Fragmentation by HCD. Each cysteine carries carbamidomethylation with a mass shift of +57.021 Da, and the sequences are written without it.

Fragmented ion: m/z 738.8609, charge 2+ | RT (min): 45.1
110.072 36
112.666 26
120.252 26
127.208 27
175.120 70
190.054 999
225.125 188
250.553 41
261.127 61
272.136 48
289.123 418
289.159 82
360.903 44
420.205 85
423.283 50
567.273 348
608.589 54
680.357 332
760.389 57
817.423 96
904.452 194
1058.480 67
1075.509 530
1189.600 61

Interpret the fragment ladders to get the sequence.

Since the precursor at m/z 738.8609 has charge 2+, its neutral mass is 1475.707 Da.

y series, read from the C-terminus, beginning at water plus a proton (19.018):
y1 175.120: +156.102 = R
y2 289.159: +114.039 = N
y3 420.205: +131.046 = M
y4 567.273: +147.068 = F
y5 680.357: +113.084 = L/I
y6 817.423: +137.066 = H
y7 904.452: +87.029 = S
y9 1075.509: +171.057 = perhaps G + N (order unknown)
What remains between the final y ion and the whole peptide (MH+)? 401.21 = a gap (residues unknown)

b series, read from the N-terminus, beginning at a proton (1.007):
b1 190.054: +189.047 = M(+15.99) with the terminal +42.01
b2 289.123: +99.069 = V

Across the two ladders, b 289.123 to the complement of y 1075.509: 113.09 = L/I

Together the steps give [Acetyl]-M[Oxidation]VL[171.057]SHLFMNR, with each open stretch written as its mass. Any L could be I.

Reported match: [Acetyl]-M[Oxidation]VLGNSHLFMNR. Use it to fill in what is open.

171.057 = GN (calculated 171.064)
The whole peptide comes to 1475.701 Da, against 1475.707 measured.

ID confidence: confident, 99%
What each peak is:
110.072: imm. H
175.120: y1
190.054: b1
225.125: b2-CH4SO
261.127: a2
272.136: y2-NH3
289.123: b2
289.159: y2
420.205: y3
567.273: y4
680.357: y5
817.423: y6
904.452: y7
1058.480: y9-NH3
1075.509: y9